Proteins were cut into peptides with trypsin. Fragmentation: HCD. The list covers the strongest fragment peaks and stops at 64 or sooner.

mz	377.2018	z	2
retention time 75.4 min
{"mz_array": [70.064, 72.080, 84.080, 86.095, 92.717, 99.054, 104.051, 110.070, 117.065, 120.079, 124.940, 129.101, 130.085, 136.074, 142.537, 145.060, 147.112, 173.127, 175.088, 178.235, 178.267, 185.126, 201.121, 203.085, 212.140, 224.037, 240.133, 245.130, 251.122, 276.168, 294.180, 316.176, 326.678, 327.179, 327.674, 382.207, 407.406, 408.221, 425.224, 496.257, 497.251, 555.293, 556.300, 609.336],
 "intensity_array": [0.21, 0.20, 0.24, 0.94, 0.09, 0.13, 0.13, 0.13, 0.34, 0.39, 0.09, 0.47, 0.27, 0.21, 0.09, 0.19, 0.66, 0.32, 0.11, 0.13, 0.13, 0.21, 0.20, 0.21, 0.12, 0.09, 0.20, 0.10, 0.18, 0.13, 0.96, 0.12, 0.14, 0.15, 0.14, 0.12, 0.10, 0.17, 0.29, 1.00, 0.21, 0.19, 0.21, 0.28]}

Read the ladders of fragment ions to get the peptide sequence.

From precursor m/z 377.2018 and charge 2+, the neutral mass comes to 752.389 Da.

y series, C-terminal residue first, counted from water plus a proton (19.018):
y1 147.112: +128.094 = K
y2 294.180: +147.068 = F
y3 425.224: +131.044 = M
y4 496.257: +71.033 = A
y5 609.336: +113.079 = L/I
The last y ion falls 144.06 short of MH+, which corresponds to maybe G + S; order not shown

Together the steps give [144.06]LAMFK, with each open stretch written as its mass. L stands for leucine or isoleucine, which have the same mass.

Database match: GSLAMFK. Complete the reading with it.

- GS: calculated 144.053, observed 144.06
Peptide mass: 752.389 Da (calculated).

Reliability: very strong
Peak assignments: 84.080 imm K-NH3 | 86.095 imm L/I | 104.051 imm M | 117.065 a2 | 120.079 imm F | 129.101 y1-H2O | 130.085 y1-NH3 | 145.060 b2 | 147.112 y1 | 173.127 int SL-CO | 175.088 int AM-CO | 185.126 int LA | 201.121 int SL | 203.085 int AM | 240.133 b3-H2O | 276.168 y2-H2O | 294.180 y2 | 425.224 y3 | 496.257 y4 | 609.336 y5